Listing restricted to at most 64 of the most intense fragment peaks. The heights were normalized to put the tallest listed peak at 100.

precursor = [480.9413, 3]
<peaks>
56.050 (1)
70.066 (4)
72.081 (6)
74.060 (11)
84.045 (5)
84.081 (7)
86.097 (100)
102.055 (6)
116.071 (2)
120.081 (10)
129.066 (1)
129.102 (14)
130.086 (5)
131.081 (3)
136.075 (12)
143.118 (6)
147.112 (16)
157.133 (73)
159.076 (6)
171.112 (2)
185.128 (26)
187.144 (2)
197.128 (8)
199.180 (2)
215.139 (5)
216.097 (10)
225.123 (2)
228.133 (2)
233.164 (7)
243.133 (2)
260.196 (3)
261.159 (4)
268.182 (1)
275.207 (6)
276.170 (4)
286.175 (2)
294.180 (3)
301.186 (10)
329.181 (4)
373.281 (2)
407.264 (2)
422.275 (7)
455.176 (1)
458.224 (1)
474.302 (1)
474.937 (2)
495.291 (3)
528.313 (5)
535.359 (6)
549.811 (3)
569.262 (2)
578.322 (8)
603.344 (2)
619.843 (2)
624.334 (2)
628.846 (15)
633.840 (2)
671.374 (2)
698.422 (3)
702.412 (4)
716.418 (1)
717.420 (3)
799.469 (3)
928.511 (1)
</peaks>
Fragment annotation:
y1: 147.112
y1++: 74.060
y2: 275.207
y3: 422.275
y4: 535.359
y4++: 268.182
y5: 698.422
y6: 799.469
y7: 928.511
y9++: 549.811
y10++: 578.322
y11++: 628.846
b2: 185.128
b3: 286.175
y1-H2O: 129.102
y1-NH3: 130.086
y11-H2O++: 619.843
b6-H2O: 495.291
b7-H2O: 624.334
a2: 157.133
precursor-H2O+++: 474.937
int(TG-CO): 131.081
int(GI-CO): 143.118
int(TG): 159.076
int(GI): 171.112
int(LT-CO): 187.144
int(LT-H2O): 197.128
int(LT): 215.139
int(TGG): 216.097
int(IE-H2O): 225.123
int(GGI): 228.133
int(LF-CO): 233.164
int(IE): 243.133
int(LF): 261.159
int(FK): 276.170
int(LTGG): 329.181
immonium E-H2O: 84.045
immonium K-NH3: 84.081
immonium L/I: 86.097
immonium E: 102.055
immonium F: 120.081
immonium Y: 136.075
Possible identities:
  ALTGGIETYLFKK (99%)
Modified residues: none | Cleavages seen: 10 of 12 | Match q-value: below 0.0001 | Organism: Cryptococcus neoformans | Neutral mass: 1439.802 Da | Residues whose order the peaks leave open: A1-L2, G5-I6

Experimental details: The sample derives from Cryptococcus neoformans VNI. Sample conditions: strain: clinical isolate 2807 (VNI); material: cytoplasmic protein extract of yeast cells; medium: minimal medium. Enzymatic digestion was performed using trypsin. Acquisition instrument: Q Exactive HF.